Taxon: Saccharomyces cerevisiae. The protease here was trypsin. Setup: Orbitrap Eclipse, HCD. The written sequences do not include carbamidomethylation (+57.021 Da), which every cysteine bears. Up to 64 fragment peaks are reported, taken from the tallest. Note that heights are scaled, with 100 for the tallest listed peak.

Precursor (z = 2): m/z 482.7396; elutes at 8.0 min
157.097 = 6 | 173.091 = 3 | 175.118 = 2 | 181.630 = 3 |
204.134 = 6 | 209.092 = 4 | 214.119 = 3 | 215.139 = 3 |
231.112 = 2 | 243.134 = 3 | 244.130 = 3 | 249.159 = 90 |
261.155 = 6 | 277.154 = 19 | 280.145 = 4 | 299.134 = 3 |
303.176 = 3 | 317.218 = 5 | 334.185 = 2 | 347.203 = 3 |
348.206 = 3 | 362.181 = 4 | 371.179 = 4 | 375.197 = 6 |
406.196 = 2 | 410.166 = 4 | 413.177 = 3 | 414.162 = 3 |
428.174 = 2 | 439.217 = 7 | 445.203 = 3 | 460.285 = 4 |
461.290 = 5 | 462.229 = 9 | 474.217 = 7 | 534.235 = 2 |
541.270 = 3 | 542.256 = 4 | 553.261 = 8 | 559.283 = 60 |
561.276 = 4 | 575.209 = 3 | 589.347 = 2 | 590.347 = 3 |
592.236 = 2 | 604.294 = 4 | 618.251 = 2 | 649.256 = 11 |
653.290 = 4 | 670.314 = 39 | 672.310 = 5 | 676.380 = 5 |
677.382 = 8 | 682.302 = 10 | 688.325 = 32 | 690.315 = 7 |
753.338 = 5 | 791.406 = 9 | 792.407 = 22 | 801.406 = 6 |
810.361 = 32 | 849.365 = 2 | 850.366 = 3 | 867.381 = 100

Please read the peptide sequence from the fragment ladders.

The neutral mass of the precursor (m/z 482.7396, 2+) is 963.465 Da.

The y series is read from the C-terminus and starts from water plus a proton (19.018):
y2 261.155: +242.137 = a gap that may be E + L/I, or K + N (this step gives no order)
y3 375.197: +114.042 = N
y4 462.229: +87.032 = S
y5 559.283: +97.054 = P
y6 688.325: +129.042 = E
y7 801.406: +113.081 = L/I
From the last y ion to the whole peptide (MH+): 163.07 = Y

Start at 1.007 (a proton) and follow the b series from the N-terminus:
b2 277.154: +276.147 = a gap that may be L/I + Y (this step gives no order)
b3 406.196: +129.042 = E

Sequence with mass gaps: YLEPSN[gap 242.137]. Any L could be I.

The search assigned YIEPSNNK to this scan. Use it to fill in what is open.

The gap of 242.137 is NK, calculated 242.138.
The whole peptide comes to 963.466 Da, against 963.465 measured.

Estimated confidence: confident
Peak identities: 261.16 (y(2)), 375.20 (y(3)), 462.23 (y(4)), 559.28 (y(5)), 280.15 (y(5)++), 688.33 (y(6)), 801.41 (y(7)), 277.15 (b(2)), 406.20 (b(3)), 244.13 (y(2)-NH3), 445.20 (y(4)-NH3), 541.27 (y(5)-H2O), 542.26 (y(5)-NH3), 670.31 (y(6)-H2O), 249.16 (a(2)), 215.14 (internal IE-CO), 243.13 (internal IE), 299.13 (internal PSN), 413.18 (internal PSNN), 428.17 (internal EPSN)
Another precursor seems to contribute: VGGAENYEK, charge 2, m/z 483.73; its peaks: 157.10 (b(2)), 214.12 (b(3)), 439.22 (y(3)), 553.26 (y(4)), 682.30 (y(5)), 753.34 (y(6)), 810.36 (y(7)), 867.38 (y(8))